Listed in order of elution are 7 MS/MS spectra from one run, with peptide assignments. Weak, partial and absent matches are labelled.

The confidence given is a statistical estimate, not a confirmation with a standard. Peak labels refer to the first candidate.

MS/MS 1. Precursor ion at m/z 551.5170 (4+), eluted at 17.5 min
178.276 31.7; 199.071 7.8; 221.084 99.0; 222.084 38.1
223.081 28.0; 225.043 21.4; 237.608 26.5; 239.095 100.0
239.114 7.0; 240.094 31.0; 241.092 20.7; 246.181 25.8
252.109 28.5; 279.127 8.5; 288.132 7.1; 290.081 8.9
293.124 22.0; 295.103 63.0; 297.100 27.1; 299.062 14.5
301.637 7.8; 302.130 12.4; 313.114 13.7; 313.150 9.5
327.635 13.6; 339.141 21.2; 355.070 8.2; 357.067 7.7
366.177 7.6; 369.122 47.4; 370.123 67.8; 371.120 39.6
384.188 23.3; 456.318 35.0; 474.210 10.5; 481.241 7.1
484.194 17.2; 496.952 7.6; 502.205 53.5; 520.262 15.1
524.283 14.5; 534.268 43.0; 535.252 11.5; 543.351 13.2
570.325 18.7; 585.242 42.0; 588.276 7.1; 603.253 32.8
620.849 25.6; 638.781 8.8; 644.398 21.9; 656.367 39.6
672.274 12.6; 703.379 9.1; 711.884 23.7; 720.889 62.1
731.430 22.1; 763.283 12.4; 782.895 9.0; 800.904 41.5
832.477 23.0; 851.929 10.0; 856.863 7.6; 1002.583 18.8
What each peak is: 239.114 = int. TH, 246.181 = y2, 252.109 = b2, 290.081 = int. C[+57.0215]E, 293.124 = b5-H2O^2, 302.130 = b5^2, 339.141 = b3, 456.318 = y4, 474.210 = a4, 484.194 = b4-H2O, 502.205 = b4, 534.268 = y14^3, 543.351 = y5, 570.325 = y10^2, 585.242 = b5-H2O, 603.253 = b5, 620.849 = y11^2, 644.398 = y6, 656.367 = y12^2, 711.884 = y13-H2O^2, 720.889 = y13^2, 731.430 = y7, 763.283 = b6, 800.904 = y14^2, 832.477 = y8, 1002.583 = y9
Peptide call: HNSYTC[+57.0215]EATHK[+42.0106]TSTSPIVK
Assignment confidence: 90%
Calculated mass: 2202.0375 Da | Intensity explained: 43%

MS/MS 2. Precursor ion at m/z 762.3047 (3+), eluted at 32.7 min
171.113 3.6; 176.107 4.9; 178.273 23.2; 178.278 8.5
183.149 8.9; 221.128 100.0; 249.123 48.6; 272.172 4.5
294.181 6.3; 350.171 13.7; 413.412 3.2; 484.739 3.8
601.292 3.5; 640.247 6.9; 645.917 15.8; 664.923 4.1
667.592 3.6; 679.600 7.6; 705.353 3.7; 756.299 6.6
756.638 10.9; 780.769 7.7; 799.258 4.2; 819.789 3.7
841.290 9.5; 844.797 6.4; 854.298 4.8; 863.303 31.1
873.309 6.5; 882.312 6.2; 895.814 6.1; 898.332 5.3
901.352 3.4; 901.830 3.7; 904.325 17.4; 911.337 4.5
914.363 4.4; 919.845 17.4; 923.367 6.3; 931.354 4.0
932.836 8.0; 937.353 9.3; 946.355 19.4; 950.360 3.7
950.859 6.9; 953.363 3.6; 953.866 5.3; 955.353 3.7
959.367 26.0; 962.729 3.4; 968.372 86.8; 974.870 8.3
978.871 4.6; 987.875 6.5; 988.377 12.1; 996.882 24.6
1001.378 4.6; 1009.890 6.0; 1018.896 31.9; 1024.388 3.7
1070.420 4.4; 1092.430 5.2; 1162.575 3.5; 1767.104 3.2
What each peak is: 221.128 = a2, 249.123 = b2, 350.171 = b3, 601.292 = y5-NH3, 645.917 = y16^3, 679.600 = y17^3, 705.353 = y6, 756.299 = precursor-H2O^3, 756.638 = precursor-H2O^3+i, 819.789 = y13^2, 854.298 = y14-H2O^2, 863.303 = y14^2, 911.337 = y15-NH3^2, 919.845 = y15^2, 959.367 = y16-H2O^2, 968.372 = y16^2, 1009.890 = y17-H2O^2, 1018.896 = y17^2, 1092.430 = y18^2
Peptide call: TFTPLSEC[+57.0215]TSEEC[+57.0215]SQNQTK + a calcium ion in place of two protons (+37.947 Da) (site open)
Assignment confidence: 40%

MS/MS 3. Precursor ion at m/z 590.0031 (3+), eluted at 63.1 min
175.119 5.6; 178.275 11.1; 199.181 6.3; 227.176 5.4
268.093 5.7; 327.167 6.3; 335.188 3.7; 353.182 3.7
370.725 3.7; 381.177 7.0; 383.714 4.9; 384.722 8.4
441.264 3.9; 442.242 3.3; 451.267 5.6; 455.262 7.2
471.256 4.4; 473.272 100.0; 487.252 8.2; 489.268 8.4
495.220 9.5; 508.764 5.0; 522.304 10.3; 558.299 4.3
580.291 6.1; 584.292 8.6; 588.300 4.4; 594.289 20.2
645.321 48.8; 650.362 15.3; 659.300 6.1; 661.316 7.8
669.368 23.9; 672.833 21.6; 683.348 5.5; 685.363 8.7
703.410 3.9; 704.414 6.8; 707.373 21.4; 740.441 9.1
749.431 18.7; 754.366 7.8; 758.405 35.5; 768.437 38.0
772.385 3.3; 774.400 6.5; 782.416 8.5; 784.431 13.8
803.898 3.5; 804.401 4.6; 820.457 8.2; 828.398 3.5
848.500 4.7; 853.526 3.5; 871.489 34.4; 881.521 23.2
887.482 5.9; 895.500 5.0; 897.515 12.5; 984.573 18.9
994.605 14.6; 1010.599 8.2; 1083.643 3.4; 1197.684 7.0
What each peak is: -
Peptide call: not identified

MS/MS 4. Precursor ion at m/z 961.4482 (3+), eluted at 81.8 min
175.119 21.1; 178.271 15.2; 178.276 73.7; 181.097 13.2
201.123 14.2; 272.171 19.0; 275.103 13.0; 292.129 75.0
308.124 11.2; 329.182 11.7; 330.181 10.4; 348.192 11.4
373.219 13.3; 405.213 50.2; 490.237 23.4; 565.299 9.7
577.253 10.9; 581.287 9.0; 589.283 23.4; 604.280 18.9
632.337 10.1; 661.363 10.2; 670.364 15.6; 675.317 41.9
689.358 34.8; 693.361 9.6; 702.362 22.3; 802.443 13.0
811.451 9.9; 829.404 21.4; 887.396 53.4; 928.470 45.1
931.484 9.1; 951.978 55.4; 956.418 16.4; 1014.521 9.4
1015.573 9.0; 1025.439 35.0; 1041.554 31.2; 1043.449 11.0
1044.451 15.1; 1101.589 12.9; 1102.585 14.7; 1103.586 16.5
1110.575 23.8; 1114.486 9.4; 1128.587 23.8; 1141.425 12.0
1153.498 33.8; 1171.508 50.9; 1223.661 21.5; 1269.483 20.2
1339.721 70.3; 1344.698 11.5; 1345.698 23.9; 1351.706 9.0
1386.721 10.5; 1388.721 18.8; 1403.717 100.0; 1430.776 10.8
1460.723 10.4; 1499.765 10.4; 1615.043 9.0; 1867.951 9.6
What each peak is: 175.119 = y1, 201.123 = b2, 329.182 = int. IGAS, 330.181 = b3-H2O, 348.192 = b3, 490.237 = y4, 604.280 = y5, 675.317 = y6, 693.361 = b13^2, 829.404 = b7, 887.396 = y8, 928.470 = b8, 956.418 = y9-H3PO4, 1041.554 = b9, 1043.449 = y10-H3PO4, 1044.451 = y10-H3PO4+i, 1110.575 = b10-H2O, 1114.486 = y11-H3PO4, 1128.587 = b10, 1141.425 = y10, 1171.508 = y12-H3PO4, 1223.661 = b11-H2O, 1269.483 = y12, 1499.765 = b14
Peptide call: ISFLAC[+57.0215]HVISIGSNIGASS[+79.9663]PDANSNNR at M+1
Assignment confidence: 95%
Calculated mass: 2880.3226 Da | Intensity explained: 36% | Protein match: DNA replication licensing factor MCM6 (MCM6, P53091) | Organism: Saccharomyces cerevisiae

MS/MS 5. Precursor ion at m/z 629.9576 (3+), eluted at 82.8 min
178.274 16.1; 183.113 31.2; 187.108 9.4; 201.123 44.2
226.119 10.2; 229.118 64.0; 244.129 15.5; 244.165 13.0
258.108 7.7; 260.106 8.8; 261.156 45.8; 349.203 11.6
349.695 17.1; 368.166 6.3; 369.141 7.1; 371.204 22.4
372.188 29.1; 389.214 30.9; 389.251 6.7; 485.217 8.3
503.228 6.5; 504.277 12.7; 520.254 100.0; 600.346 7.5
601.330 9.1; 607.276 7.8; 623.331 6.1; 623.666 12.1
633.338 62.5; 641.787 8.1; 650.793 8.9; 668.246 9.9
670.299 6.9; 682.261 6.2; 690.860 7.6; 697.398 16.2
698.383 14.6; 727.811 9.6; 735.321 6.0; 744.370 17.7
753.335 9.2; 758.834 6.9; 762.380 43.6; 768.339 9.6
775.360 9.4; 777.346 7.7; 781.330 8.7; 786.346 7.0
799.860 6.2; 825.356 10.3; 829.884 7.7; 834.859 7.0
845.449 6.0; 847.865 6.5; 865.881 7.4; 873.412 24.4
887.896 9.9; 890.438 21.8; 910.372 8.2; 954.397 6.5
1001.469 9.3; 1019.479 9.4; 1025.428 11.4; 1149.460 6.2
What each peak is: 201.123 = a2, 229.118 = b2, 244.129 = y2-NH3, 258.108 = int. QE, 260.106 = int. MQ, 261.156 = y2, 371.204 = y3-H2O, 372.188 = y3-NH3, 389.214 = y3, 503.228 = y4-NH3, 520.254 = y4, 633.338 = y5, 744.370 = y6-H2O, 762.380 = y6, 873.412 = y7-NH3, 887.896 = y15^2, 890.438 = y7, 1025.428 = y8-H2O
Peptide call: LDVDTSTIEQELMQNK with an aluminium ion in place of three protons (+23.958 Da); the site is not settled
Assignment confidence: 90%
Protein match: DNA replication licensing factor MCM4 (MCM4, P30665) | Organism: Saccharomyces cerevisiae

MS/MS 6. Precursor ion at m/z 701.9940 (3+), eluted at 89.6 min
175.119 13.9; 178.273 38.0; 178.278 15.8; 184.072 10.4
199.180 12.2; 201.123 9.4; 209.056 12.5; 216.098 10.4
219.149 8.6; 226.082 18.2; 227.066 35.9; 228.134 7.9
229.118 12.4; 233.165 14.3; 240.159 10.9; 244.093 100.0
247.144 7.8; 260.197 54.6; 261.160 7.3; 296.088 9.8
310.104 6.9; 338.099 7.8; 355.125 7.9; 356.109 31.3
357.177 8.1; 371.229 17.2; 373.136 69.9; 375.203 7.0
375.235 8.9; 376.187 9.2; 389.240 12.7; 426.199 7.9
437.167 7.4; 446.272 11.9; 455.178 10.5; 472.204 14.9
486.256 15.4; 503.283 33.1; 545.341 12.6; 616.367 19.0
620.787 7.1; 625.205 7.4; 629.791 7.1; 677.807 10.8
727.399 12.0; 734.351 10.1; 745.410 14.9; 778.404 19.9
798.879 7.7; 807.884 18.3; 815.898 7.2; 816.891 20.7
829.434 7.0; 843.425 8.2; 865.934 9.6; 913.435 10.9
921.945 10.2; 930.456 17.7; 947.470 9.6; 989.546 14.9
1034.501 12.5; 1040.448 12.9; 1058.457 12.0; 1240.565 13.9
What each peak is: 201.123 = int. SL, 216.098 = a2, 219.149 = int. VF-CO, 226.082 = b2-H2O, 227.066 = b2-NH3, 228.134 = int. LN, 229.118 = int. EV, 233.165 = int. FL-CO, 244.093 = b2, 247.144 = int. VF, 260.197 = y2, 261.160 = int. FL, 355.125 = b3-H2O, 356.109 = b3-NH3, 357.177 = int. QEV, 371.229 = y3-H2O, 373.136 = b3, 375.203 = int. FLN, 376.187 = int. EVF, 389.240 = y3, 455.178 = b4-NH3, 472.204 = b4, 486.256 = y4-NH3, 503.283 = y4, 616.367 = y5, 620.787 = y11-H2O^2, 629.791 = y11^2, 677.807 = y12-H2O^2, 727.399 = y6-H2O, 734.351 = y13-H2O^2, 745.410 = y6, 807.884 = y14-H2O^2, 816.891 = y14^2, 921.945 = y16-H2O^2, 1040.448 = y9-H2O, 1058.457 = y9, 1240.565 = y11-H2O
Peptide call: DQEVFLNSLSSDEINELK plus an aluminium ion in place of three protons (+23.958 Da), site not determined
Assignment confidence: 90%
Protein match: DNA replication licensing factor MCM6 (MCM6, P53091) | Organism: Saccharomyces cerevisiae

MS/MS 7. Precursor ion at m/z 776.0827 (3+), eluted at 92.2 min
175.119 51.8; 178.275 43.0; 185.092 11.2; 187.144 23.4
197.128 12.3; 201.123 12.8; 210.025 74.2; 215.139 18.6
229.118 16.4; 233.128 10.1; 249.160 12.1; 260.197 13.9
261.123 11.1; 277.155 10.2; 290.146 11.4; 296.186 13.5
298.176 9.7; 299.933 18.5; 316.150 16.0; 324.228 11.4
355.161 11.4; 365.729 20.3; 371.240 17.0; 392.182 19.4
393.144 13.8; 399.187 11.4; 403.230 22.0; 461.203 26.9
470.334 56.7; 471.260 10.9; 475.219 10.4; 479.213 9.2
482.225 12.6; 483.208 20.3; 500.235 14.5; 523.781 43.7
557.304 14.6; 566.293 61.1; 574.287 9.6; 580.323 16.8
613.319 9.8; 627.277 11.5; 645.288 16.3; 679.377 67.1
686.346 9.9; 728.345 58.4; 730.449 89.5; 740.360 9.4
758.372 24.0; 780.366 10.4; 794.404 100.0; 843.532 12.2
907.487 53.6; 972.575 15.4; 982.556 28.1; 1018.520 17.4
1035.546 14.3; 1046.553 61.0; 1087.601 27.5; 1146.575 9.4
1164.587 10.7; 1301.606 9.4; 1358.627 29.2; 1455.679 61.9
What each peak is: 187.144 = y3^2, 260.197 = y2, 365.729 = y6^2, 470.334 = y4, 730.449 = y6, 780.366 = b6-H2O, 843.532 = y7, 972.575 = y8, 1087.601 = y9
Peptide call: EWKPQELTNLDELPYPILK
Assignment confidence: 90%
Calculated mass: 2325.2256 Da | Intensity explained: 17% | Protein match: DDK kinase regulatory subunit DBF4 (DBF4, P32325) | Organism: Saccharomyces cerevisiae

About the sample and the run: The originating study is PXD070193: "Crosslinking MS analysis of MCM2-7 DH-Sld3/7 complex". Source organism: Saccharomyces cerevisiae. Crosslinking mass spectrometry was used to check the 3D organisation of the phosphorylated MCM2-7 double hexamer bound to Sld3-Sld7, especially the flexible Sld3/7 regions, in support of cryo-EM models. A single BS3-crosslinked preparation was digested and fractionated by size exclusion chromatography, and each fraction was analysed by LC-MS/MS, with some fractions injected twice. Conditions of this sample: run type: fraction series; material: purified MCM2-7 double hexamer-Sld3/Sld7 protein complex; treatment: BS3 crosslinking; dose: 5 mM BS3; extract: tryptic peptides, size exclusion enriched crosslinked peptides; fraction: SEC fraction 9. Protease for the digest: trypsin. Run on Orbitrap Fusion Lumos.